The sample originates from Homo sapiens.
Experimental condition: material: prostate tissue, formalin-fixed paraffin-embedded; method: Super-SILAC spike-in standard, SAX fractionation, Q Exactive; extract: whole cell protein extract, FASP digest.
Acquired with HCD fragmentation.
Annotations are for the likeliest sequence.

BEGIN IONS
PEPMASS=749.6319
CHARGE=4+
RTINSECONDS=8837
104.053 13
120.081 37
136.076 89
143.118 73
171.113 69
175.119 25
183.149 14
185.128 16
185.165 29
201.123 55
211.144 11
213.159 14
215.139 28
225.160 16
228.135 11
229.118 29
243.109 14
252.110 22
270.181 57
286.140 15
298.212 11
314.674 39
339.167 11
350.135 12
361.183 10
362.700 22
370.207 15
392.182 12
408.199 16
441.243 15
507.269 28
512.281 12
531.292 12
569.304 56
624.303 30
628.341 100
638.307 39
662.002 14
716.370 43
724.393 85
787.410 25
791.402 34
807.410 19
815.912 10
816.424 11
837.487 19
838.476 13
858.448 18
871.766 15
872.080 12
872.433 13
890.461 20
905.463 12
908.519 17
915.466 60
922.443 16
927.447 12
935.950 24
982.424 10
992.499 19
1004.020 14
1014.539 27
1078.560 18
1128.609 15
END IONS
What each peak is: [(104.053, "imm M"), (136.076, "imm Y"), (143.118, "a2+"), (171.113, "b2+"), (175.119, "y1+"), (270.181, "b3+"), (350.135, "internal YEG"), (362.700, "y6++"), (724.393, "y6+"), (807.410, "y14-NH3++"), (815.912, "y14++"), (837.487, "y7+"), (871.766, "y24+++"), (908.519, "y8+"), (1128.609, "y10+")]
Potential peptides:
1) GIVLDSGDGVTHN[+0.9840]VPIYEGYALPHAIMR (0.60)
2) GIVLDSGDGVTHNVPIYEGYALPHAIMR picked at isotope +1 (0.25)